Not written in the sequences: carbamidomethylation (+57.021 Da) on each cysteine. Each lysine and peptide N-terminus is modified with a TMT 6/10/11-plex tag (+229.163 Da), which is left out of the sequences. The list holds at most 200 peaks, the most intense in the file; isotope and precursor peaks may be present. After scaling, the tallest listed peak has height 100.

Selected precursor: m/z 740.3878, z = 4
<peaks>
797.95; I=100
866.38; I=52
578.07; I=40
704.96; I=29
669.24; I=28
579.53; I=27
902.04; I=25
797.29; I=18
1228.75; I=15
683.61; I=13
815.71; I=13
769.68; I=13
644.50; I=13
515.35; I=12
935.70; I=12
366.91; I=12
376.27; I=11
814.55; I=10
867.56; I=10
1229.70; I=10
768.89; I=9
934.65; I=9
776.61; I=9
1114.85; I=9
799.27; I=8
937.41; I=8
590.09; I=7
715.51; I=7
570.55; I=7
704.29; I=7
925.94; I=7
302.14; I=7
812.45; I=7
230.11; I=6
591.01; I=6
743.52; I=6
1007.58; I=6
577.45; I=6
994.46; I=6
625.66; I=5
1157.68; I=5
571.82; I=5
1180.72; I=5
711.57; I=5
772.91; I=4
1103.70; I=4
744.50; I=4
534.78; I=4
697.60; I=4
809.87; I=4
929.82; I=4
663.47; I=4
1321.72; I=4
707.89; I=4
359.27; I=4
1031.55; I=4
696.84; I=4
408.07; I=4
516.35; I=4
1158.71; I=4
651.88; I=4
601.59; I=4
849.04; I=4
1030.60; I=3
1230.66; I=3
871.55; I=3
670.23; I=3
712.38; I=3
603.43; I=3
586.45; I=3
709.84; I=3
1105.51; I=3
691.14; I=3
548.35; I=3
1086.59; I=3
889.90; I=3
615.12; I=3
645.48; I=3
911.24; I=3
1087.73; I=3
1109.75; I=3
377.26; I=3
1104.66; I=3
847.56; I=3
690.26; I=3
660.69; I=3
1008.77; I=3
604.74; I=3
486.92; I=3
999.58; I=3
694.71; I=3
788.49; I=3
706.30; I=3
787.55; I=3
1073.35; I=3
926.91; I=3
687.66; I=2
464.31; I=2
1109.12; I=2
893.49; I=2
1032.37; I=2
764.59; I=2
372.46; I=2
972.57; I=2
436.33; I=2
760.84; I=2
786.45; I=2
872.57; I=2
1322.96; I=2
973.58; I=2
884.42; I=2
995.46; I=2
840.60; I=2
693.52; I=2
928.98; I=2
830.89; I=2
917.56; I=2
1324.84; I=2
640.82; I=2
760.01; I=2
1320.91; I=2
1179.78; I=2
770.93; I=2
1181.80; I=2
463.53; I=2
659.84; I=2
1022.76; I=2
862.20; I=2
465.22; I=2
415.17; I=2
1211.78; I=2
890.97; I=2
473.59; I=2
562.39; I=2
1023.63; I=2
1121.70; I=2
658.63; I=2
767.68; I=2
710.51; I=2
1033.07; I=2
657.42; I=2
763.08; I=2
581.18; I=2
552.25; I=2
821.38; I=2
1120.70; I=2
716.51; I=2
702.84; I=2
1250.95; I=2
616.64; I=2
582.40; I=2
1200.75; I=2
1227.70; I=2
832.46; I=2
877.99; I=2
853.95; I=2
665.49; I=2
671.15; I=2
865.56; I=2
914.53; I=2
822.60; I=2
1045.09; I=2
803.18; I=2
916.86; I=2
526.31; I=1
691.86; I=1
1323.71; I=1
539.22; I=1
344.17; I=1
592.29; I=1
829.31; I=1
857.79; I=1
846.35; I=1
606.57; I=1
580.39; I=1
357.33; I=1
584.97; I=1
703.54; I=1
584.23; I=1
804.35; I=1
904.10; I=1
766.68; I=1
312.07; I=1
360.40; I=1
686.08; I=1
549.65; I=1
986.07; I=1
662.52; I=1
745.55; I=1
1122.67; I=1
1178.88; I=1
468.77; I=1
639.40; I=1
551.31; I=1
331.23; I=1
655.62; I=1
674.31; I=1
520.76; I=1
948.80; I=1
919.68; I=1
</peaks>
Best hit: GIDEVAGTNAAHGEAGVAYVDEARK
Confidence: firm, 99%
Competing matches: none close
Modifications: only the fixed ones; Formula: C121[13C]8H206N34[15N]2O43; Calculated mass: 2957.5249 Da; Share of listed intensity explained: 35%; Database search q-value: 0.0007; Precursor neutral mass: 2957.522 Da; Order not shown by the fragments: G1-D3, G16-V17, Y19-V20, A23-R24
Fragment annotation:
376.27: y1
603.43: y3
366.91: y4++
847.56: y5
1109.75: y7
1180.72: y8
669.24: y10++
768.89: y12++
797.29: y13++
866.38: y14++
578.07: y14+++
815.71: y22+++
515.35: b3
644.50: b4
743.52: b5
814.55: b6
871.55: b7
972.57: b8
1086.59: b9
1157.68: b10
579.53: b10++
1228.75: b11
683.61: b12++
776.61: b14++
377.26: y1 isotope
516.35: b3 isotope
645.48: b4 isotope
872.57: b7 isotope
1158.71: b10 isotope
1181.80: y8 isotope
1229.70: b11 isotope

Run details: Taxonomy: Pelagomonas calceolata. The sample: strain: CCMP1756; material: cells; medium: Aquil synthetic seawater; mixed conditions: iron replete, deplete and resupply at high and low light, day and night, plus pooled reference; fraction: 3. The sample was digested using trypsin. The fragmentation method was CID, and the measurements were made on LTQ Orbitrap Velos. Fragment tolerance: 0.5 m/z.